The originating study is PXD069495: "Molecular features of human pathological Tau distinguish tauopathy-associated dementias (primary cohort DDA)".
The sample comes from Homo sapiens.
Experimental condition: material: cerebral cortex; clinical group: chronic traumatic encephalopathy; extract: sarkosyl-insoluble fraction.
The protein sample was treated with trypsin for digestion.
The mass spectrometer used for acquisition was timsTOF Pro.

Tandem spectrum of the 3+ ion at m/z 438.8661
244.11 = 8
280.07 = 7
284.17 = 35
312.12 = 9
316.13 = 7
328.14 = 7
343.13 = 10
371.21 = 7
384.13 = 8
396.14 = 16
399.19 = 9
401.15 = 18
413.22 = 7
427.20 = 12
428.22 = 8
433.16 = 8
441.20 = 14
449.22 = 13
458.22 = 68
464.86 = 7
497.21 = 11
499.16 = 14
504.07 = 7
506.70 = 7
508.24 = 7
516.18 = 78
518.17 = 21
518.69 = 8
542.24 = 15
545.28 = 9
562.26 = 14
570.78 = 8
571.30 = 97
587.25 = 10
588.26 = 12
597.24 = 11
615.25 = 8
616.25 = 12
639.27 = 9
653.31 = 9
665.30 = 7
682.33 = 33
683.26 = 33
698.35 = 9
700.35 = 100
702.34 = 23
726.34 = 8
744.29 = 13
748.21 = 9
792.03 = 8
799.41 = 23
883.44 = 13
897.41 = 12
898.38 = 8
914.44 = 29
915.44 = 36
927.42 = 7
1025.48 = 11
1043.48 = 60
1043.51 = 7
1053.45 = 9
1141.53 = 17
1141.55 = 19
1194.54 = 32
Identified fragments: [(700.35, "y5"), (571.30, "y4"), (516.18, "b4"), (458.22, "y3"), (1043.48, "y8"), (284.17, "y2"), (682.33, "y5-H2O"), (914.44, "y7"), (799.41, "y6"), (401.15, "b3"), (562.26, "y9-NH3^2+"), (449.22, "y7-NH3^2+"), (744.29, "b6"), (897.41, "y7-NH3"), (1025.48, "y8-H2O"), (597.24, "b5-H2O"), (587.25, "a5"), (312.12, "int C(+71.04)H"), (570.78, "y9^2+"), (615.25, "b5")]
Candidates, best first:
* C(+71.04)PEDVELC(+71.04)HK: 0.99
PTMs: propionamide on C1 and propionamide on C8 | Precursor error: +1.6 ppm | Share of listed intensity explained: 55% | Taxon: Homo sapiens